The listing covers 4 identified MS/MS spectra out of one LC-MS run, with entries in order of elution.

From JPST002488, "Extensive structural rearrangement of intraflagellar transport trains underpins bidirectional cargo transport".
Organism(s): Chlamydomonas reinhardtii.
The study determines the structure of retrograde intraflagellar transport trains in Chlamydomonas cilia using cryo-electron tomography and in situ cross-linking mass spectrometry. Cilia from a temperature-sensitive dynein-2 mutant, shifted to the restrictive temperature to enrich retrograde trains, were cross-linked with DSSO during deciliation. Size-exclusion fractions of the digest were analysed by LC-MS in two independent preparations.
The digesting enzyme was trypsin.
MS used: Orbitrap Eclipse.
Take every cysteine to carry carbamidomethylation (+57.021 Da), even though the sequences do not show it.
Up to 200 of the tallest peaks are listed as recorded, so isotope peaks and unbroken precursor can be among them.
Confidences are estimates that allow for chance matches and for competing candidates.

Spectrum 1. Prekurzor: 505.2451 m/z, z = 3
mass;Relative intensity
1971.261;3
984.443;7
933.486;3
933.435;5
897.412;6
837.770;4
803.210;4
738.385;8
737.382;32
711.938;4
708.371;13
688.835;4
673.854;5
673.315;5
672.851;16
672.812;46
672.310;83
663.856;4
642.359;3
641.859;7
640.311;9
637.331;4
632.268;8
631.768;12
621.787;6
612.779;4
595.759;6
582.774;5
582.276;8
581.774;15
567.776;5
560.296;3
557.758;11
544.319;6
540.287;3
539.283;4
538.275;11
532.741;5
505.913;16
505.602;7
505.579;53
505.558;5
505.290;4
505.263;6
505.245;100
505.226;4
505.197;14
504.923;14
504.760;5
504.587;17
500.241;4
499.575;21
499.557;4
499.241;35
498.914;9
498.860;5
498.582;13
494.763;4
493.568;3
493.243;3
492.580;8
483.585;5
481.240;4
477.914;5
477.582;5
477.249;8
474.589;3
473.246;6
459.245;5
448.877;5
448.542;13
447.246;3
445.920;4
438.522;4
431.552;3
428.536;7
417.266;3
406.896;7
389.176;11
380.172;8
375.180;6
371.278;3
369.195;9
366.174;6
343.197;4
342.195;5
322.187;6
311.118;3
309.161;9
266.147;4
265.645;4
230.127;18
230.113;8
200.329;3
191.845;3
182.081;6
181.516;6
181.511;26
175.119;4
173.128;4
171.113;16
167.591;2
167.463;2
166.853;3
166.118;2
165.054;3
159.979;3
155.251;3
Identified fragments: 505.25 [parent(3+)], 499.24 [parent-H2O(3+)], 737.38 [y7], 499.58 [parent-H2O(3+) M+1], 230.13 [b4(2+)], 389.18 [b7(2+)], 369.20 [y7(2+)], 309.16 [b6(2+)], 738.39 [y7 M+1], 380.17 [b7-H2O(2+)], 984.44 [y9], 897.41 [y8], 322.19 [b3], 459.25 [b4], 265.65 [b5(2+)], 688.84 [y13(2+)]
Potential peptides:
* HALHASCPTFSGTK: 90%
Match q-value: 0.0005

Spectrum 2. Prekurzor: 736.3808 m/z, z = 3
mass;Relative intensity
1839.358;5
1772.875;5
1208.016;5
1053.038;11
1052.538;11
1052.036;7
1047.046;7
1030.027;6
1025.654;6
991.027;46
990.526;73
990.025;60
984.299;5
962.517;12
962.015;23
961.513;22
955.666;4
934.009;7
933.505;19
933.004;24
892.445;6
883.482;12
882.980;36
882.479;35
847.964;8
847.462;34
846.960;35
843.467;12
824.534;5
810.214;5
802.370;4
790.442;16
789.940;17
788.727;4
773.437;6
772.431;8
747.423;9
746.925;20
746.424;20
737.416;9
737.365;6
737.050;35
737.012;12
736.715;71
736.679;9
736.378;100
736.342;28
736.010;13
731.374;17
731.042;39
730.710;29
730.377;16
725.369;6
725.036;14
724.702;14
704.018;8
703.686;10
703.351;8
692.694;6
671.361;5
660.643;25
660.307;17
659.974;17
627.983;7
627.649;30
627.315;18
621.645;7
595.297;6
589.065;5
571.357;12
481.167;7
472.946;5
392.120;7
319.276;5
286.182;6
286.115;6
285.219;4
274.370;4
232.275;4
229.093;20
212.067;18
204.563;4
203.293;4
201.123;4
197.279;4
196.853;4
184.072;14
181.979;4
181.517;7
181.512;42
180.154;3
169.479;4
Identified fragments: 736.38 [parent(3+)], 990.53 [y20(2+) M+1], 736.72 [parent(3+) M+1], 990.03 [y20(2+)], 991.03 [y20(2+) M+2], 731.04 [parent-NH3(3+) M+1], 882.98 [y17(2+) M+1], 882.48 [y17(2+)], 846.96 [y16(2+)], 737.05 [parent(3+) M+2], 847.46 [y16(2+) M+1], 730.71 [parent-NH3(3+)], 933.00 [y18(2+)], 962.02 [y19(2+) M+1], 961.51 [y19(2+)], 229.09 [b2], 746.42 [y14(2+)], 746.93 [y14(2+) M+1], 933.51 [y18(2+) M+1], 212.07 [b2-NH3], 731.37 [parent-NH3(3+) M+2], 789.94 [y15(2+)], 790.44 [y15(2+) M+1], 730.38 [parent-H2O(3+)], 843.47 [y8], 571.36 [y5], 883.48 [y17(2+) M+2], 962.52 [y19(2+) M+2], 747.42 [y14(2+) M+2], 847.96 [y16(2+) M+2], 772.43 [y7], 1047.05 [y21(2+)], 934.01 [y18(2+) M+2], 286.12 [b3], 286.18 [y5(2+)], 773.44 [y7 M+1], 201.12 [SL internal]
Potential peptides:
* NNGGTANSPRPNALANSPVSLR: 99%
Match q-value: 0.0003

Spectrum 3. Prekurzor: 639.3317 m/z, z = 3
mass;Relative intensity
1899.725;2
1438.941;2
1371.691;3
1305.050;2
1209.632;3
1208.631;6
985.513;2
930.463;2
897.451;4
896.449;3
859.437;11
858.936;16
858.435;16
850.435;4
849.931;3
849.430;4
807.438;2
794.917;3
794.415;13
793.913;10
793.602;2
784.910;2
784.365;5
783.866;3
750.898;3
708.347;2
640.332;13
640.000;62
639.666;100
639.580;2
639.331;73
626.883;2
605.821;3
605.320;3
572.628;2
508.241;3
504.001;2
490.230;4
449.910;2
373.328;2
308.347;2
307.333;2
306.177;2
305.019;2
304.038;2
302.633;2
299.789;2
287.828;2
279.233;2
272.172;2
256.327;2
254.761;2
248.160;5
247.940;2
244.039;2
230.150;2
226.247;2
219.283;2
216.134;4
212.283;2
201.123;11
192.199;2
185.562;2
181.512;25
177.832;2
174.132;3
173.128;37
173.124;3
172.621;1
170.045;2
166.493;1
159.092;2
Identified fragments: 639.67 [parent(3+) M+1], 639.33 [parent(3+)], 640.00 [parent(3+) M+2], 173.13 [a2], 858.94 [y14(2+) M+1], 858.44 [y14(2+)], 640.33 [parent(3+) M+3], 794.42 [y13(2+) M+1], 201.12 [b2], 859.44 [y14(2+) M+2], 793.91 [y13(2+)], 1208.63 [y10], 248.16 [y2], 216.13 [SK internal], 850.44 [y14-H2O(2+) M+2], 849.43 [y14-H2O(2+)], 174.13 [a2 M+1], 1209.63 [y10 M+1], 849.93 [y14-H2O(2+) M+1], 794.92 [y13(2+) M+2], 896.45 [y7], 1371.69 [y11], 508.24 [ESKY internal], 572.63 [y14(3+)], 230.15 [y2-H2O], 784.91 [y13-H2O(2+)], 159.09 [immonium W]
Potential peptides:
* SLESKYPSKDWSFITK: 90%
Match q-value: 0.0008

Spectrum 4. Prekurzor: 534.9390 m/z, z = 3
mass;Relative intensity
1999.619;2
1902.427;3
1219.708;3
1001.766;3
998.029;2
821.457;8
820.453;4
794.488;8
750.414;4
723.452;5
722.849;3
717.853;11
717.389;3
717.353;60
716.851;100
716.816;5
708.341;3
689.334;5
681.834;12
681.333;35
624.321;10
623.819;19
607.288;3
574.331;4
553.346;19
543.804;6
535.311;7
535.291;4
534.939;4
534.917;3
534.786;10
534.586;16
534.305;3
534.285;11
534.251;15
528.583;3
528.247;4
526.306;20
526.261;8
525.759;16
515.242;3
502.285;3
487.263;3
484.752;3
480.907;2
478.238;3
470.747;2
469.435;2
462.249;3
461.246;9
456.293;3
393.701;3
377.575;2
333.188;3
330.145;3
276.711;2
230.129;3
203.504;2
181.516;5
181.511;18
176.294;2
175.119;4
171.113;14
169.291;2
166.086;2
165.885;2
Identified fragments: 716.85 [y12(2+)], 717.35 [y12(2+) M+1], 681.33 [y11(2+)], 623.82 [y10(2+)], 171.11 [b2], 681.83 [y11(2+) M+1], 717.85 [y12(2+) M+2], 624.32 [y10(2+) M+1], 461.25 [y4], 543.80 [y9(2+)], 574.33 [y5], 175.12 [y1], 534.94 [parent(3+)], 333.19 [y3], 708.34 [y12-NH3(2+)], 515.24 [b9(2+)], 478.24 [y12(3+)], 462.25 [y4 M+1], 487.26 [y8(2+)], 393.70 [b7(2+)]
Potential peptides:
* GLADCLRNELQGTR: 99%
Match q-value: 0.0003